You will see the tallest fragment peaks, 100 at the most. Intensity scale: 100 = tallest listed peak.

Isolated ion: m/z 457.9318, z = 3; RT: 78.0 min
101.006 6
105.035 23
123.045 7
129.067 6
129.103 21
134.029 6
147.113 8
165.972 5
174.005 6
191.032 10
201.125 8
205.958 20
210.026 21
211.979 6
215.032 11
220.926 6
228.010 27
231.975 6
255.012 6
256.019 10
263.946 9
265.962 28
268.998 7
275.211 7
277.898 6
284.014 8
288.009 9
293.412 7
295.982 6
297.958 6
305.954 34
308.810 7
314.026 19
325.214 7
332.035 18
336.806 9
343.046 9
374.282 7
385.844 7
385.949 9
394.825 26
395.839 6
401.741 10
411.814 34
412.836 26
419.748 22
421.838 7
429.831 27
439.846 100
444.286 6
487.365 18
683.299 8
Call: QQDLSEALLVKK, 90%
Molecular formula: C60H106N16O20; Cleavages seen: 5 of 11; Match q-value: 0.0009
Fragment ions: 129.103 (y1-H2O); 487.365 (y4); 683.299 (b6-H2O); 147.113 (y1); 275.211 (y2); 374.282 (y3); 444.286 (y8++)

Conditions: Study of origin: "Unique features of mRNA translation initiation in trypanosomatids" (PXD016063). The study's record names Leishmania tarentolae and Trypanosoma cruzi strain CL Brener. Proteins precipitated with ammonium acetate in methanol, trypsin digested, analysed by nanoLC-MS/MS on a Q Exactive Plus with EASY-nLC 1000. For digestion, trypsin was used.